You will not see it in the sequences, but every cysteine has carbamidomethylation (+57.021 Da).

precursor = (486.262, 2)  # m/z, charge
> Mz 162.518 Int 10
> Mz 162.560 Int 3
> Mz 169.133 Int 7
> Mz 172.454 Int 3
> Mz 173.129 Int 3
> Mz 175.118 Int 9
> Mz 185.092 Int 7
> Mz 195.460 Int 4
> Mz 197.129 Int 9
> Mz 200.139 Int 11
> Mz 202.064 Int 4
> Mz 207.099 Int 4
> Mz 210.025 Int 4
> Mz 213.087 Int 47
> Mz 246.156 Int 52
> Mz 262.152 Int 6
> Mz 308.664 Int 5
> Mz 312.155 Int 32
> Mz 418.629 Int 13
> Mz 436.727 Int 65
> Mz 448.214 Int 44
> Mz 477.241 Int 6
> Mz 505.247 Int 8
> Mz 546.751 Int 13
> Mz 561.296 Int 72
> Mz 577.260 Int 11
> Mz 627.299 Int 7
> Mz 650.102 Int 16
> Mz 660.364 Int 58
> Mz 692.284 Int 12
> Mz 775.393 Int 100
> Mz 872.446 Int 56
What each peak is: 175.118: y(1) +R, 246.156: y(2) +A, 448.214: y(4) +SD, 561.296: y(5) +I, 660.364: y(6) +V, 775.393: y(7) +D, 872.446: y(8) +P, 436.727: y(8)++, 197.129: b(2) +VP, 312.155: b(3) +D, 169.133: a(2), 185.092: int PD-CO, 213.087: int PD, 627.299: int PDVISD
Putative peptide: VPDVISDAR
Probability correct: 99%
Could also be: none
Mods: none; Calculated monoisotopic mass: 970.5084 Da; Bond coverage: 7 of 8; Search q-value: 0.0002; Order not shown by the fragments: S6-D7

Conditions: Organism(s): Carassius carassius. The sample: material: brain; extract: phosphopeptides (TiO2 enrichment). Protease used: trypsin. The instrument used was Q Exactive.